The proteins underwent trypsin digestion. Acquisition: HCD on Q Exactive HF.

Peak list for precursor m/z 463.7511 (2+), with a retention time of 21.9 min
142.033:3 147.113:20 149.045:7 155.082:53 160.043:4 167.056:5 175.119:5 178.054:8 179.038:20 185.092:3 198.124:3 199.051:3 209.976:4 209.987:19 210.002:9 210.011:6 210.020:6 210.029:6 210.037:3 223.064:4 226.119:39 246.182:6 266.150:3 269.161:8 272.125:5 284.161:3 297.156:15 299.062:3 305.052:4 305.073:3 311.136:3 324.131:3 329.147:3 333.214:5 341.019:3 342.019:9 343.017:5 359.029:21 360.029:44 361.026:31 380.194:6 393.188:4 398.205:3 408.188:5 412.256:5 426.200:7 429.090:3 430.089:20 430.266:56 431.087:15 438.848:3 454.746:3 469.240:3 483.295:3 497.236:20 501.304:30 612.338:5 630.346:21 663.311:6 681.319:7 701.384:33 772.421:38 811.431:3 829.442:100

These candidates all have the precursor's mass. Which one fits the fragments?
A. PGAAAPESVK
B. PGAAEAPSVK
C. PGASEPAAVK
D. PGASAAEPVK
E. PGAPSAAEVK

Choice B (PGAAEAPSVK). Ion types: b and y; matched: 11 for A, 15 for B, 8 for C, 8 for D and 8 for E.

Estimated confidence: 0.99
What each peak is:
m/z 147.113: y1
m/z 155.082: b2
m/z 185.092: internal-PS
m/z 198.124: a3
m/z 226.119: b3
m/z 246.182: y2
m/z 266.150: internal-PSV-H2O
m/z 269.161: a4
m/z 272.125: internal-AAE
m/z 284.161: internal-PSV
m/z 297.156: b4
m/z 329.147: internal-GAAE
m/z 333.214: y3
m/z 398.205: a5
m/z 408.188: b5-H2O
m/z 412.256: y4-H2O
m/z 426.200: b5
m/z 430.266: y4
m/z 454.746: parent-H2O^2
m/z 469.240: a6
m/z 483.295: y5-H2O
m/z 497.236: b6
m/z 501.304: y5
m/z 612.338: y6-H2O
m/z 630.346: y6
m/z 663.311: b8-H2O
m/z 681.319: b8
m/z 701.384: y7
m/z 772.421: y8
m/z 811.431: y9-H2O
m/z 829.442: y9